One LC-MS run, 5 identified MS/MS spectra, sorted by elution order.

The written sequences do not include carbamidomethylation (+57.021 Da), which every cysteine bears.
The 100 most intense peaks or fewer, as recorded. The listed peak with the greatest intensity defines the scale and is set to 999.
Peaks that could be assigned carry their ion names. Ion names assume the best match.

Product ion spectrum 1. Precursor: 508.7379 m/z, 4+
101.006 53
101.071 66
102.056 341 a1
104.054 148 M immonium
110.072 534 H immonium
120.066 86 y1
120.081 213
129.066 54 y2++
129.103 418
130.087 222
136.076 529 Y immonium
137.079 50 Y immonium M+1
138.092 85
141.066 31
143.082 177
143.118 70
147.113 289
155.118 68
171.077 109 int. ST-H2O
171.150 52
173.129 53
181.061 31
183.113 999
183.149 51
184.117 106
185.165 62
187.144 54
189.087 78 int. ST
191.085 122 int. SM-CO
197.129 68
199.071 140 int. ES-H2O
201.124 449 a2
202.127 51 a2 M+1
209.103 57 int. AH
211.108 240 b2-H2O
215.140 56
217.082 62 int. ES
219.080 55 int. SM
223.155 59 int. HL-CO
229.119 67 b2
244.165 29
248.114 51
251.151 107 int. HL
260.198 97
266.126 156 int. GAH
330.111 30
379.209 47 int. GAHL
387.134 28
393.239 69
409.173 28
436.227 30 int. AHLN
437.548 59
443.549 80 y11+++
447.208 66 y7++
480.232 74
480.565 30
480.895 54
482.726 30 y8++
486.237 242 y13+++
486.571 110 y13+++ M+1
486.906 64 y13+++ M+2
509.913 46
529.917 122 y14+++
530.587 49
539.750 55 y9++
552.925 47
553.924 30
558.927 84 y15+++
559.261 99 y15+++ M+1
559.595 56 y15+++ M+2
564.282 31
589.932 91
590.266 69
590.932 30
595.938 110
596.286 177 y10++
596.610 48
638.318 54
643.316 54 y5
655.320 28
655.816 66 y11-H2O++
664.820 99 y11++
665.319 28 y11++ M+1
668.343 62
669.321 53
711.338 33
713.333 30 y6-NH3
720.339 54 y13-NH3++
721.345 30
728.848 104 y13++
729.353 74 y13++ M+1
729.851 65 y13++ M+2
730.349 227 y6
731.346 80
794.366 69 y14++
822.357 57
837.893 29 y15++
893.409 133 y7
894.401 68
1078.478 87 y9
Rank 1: EVESMGAHLNAYSTREHT
Confidence in the match: 99%

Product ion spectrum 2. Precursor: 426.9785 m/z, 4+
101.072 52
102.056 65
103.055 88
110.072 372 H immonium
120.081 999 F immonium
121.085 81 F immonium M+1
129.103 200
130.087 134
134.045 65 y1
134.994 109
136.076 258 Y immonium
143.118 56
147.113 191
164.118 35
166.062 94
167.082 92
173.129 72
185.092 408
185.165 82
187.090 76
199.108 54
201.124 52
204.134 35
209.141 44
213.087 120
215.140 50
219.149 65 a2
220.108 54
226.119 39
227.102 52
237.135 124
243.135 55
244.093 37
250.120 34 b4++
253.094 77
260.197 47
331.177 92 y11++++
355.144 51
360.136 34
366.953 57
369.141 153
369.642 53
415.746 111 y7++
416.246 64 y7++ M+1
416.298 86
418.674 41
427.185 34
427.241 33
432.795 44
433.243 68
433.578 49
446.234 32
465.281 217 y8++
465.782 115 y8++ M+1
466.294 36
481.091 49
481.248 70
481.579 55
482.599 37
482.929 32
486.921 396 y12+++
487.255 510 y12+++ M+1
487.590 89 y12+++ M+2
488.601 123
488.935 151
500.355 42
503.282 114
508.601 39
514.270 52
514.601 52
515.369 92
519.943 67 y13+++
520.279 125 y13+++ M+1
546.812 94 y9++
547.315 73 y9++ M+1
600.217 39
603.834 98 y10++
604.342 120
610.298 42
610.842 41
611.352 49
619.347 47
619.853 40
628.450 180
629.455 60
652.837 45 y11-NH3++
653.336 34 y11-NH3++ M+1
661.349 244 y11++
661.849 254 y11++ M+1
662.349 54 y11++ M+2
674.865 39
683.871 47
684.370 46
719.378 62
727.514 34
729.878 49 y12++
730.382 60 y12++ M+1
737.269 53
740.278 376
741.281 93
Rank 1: FVHDNYVIRRTAVD
Confidence in the match: 99%

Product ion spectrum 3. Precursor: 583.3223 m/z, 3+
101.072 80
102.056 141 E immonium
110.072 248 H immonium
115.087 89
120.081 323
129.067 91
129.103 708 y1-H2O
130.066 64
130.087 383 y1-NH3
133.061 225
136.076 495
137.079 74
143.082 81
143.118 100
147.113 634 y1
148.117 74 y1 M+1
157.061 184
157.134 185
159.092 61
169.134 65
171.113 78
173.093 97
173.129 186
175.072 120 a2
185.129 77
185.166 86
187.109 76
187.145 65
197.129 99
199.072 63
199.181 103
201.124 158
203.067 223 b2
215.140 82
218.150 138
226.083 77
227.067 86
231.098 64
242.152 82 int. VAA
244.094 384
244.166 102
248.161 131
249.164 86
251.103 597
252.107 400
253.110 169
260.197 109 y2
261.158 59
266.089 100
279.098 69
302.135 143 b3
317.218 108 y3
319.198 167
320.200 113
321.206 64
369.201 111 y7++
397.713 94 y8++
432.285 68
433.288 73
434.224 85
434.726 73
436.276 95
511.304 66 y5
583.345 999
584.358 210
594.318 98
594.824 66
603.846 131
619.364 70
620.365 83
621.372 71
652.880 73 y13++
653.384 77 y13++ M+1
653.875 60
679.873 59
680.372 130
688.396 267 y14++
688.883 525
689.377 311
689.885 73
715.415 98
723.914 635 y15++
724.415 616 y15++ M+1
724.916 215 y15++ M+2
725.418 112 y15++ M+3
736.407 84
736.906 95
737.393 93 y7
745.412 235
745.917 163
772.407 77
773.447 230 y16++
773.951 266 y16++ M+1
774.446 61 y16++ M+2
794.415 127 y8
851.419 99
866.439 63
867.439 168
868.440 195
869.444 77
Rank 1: SDVAAVRAALGPEGHGIK
Confidence in the match: 99%

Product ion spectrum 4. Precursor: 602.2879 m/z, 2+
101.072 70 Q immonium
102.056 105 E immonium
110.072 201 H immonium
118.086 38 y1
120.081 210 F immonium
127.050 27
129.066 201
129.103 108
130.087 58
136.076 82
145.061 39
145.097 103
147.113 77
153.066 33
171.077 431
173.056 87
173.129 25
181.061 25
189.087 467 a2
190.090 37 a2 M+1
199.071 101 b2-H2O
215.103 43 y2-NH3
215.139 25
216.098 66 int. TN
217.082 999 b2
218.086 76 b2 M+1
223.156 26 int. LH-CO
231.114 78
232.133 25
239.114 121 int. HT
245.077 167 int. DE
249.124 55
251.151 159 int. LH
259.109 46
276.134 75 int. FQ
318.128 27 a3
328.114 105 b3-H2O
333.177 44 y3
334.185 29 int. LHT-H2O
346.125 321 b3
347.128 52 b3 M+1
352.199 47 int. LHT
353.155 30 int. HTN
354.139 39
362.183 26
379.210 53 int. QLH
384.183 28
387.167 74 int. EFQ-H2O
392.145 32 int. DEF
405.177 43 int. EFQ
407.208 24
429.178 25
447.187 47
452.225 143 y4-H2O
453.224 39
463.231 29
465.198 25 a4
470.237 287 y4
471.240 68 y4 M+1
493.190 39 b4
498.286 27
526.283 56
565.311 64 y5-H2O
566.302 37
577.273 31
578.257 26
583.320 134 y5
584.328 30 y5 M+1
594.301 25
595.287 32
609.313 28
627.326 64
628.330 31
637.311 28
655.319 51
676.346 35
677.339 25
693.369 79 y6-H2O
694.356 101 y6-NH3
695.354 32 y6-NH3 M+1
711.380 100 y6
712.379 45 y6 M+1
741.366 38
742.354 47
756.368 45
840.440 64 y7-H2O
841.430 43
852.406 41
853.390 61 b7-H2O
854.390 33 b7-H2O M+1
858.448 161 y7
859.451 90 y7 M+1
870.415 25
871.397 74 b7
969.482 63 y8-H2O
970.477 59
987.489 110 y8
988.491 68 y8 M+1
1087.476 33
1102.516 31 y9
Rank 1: TDEFQLHTNV
Confidence in the match: 99%

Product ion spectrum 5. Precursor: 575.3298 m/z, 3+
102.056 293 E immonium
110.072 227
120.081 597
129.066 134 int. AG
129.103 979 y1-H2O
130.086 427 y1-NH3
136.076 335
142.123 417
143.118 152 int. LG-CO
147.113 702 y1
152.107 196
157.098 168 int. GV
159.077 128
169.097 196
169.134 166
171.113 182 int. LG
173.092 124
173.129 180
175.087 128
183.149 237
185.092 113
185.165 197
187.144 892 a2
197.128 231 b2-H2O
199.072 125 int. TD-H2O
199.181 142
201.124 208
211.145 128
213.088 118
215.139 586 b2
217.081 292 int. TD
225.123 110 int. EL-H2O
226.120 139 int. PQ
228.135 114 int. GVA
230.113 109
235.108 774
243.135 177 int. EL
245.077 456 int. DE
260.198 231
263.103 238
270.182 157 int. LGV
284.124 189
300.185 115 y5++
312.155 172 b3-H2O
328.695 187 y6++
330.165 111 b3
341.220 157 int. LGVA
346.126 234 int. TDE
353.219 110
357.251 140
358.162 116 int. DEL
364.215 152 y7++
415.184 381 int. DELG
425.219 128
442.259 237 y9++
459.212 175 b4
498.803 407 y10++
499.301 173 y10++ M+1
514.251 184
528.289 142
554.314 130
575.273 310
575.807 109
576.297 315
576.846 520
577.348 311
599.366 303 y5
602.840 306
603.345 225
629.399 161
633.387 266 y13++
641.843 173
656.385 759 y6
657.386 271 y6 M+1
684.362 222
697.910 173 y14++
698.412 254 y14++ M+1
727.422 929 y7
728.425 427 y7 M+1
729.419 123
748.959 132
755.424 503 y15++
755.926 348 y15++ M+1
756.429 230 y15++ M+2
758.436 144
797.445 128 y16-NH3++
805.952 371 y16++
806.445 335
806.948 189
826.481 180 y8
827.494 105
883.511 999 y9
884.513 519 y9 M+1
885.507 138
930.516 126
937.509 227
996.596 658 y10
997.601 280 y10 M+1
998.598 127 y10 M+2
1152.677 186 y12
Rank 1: ITDELGVLGVAGPQARK
Confidence in the match: 99%

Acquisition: Material from Homo sapiens was analysed. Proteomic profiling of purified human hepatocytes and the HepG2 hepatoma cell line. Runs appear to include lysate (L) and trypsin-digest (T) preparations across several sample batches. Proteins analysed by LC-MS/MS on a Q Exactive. Conditions of this sample: method: Q Exactive, LC-MS/MS. The spectra were recorded with HCD fragmentation.